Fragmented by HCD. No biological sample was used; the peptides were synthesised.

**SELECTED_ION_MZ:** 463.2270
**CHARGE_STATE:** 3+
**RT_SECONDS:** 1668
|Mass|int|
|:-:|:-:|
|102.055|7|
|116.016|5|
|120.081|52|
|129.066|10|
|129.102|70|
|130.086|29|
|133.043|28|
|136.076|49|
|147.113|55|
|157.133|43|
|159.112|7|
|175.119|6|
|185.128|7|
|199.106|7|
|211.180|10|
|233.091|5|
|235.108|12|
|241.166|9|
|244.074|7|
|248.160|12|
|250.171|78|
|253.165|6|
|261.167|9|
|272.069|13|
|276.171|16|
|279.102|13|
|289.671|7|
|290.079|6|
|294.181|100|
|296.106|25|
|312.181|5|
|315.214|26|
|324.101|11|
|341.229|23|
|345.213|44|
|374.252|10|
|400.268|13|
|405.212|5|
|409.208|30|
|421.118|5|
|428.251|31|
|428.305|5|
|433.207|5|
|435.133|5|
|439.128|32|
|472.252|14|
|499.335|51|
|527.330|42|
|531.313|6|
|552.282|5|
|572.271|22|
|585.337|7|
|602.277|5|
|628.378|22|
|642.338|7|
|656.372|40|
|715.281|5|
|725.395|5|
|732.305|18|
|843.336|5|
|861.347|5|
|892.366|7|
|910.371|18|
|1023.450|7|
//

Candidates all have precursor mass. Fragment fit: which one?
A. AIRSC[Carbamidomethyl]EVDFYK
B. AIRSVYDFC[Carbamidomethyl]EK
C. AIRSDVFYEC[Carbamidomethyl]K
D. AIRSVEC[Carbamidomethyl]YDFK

D, namely AIRSVEC[Carbamidomethyl]YDFK.

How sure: almost certain
Peak labels:
mz,ion
102.055,imm E
120.081,imm F
129.102,y1-H2O
130.086,y1-NH3
133.043,imm C(cam)
136.076,imm Y
147.113,y1
157.133,a2
185.128,b2
272.069,int. EC[Carbamidomethyl]-H2O
276.171,y2-H2O
290.079,int. EC[Carbamidomethyl]
294.181,y2
296.106,int. C[Carbamidomethyl]Y-CO
324.101,int. C[Carbamidomethyl]Y
341.229,b3
409.208,y3
439.128,int. C[Carbamidomethyl]YD
472.252,int. RSVE
499.335,a5
527.330,b5
572.271,y4
602.277,y9^2+
628.378,a6
656.372,b6
715.281,y5-NH3
732.305,y5
843.336,y6-H2O
861.347,y6